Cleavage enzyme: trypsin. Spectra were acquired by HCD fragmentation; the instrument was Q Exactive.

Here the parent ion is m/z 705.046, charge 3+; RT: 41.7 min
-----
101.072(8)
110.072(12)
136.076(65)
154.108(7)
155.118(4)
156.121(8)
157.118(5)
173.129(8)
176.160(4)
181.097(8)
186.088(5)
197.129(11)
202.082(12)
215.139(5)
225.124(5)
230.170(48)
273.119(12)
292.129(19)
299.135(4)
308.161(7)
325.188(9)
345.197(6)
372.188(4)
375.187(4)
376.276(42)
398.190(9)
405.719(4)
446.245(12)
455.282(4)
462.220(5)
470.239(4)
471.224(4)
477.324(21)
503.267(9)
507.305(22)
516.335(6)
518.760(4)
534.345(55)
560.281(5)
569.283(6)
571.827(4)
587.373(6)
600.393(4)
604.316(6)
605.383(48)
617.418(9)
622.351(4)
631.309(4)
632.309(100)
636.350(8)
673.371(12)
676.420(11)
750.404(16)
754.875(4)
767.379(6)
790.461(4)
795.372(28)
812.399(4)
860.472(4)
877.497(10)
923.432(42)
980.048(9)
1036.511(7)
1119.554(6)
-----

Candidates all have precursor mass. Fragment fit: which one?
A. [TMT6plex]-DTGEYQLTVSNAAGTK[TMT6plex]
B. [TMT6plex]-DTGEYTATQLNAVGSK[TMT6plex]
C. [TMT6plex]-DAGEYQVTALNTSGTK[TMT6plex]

A
Matched b and y ion counts: 14 for A, 6 for B and 4 for C.

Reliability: firm
What each peak is: 376.276 y1, 477.324 y2, 534.345 y3, 605.383 y4, 676.420 y5, 790.461 y6, 877.497 y7, 345.197 b1, 446.245 b2, 503.267 b3, 632.309 b4, 795.372 b5, 923.432 b6, 1036.511 b7, 516.335 y3-H2O, 587.373 y4-H2O, 860.472 y7-NH3, 1119.554 b8-H2O, 604.316 a4, 767.379 a5, 186.088 internal-NA, 197.129 internal-LT-H2O, 202.082 internal-SN, 215.139 internal-LT, 273.119 internal-SNA, 292.129 internal-YQ, 372.188 internal-VSNA, 101.072 imm(Q), 136.076 imm(Y), 230.170 cleaved tag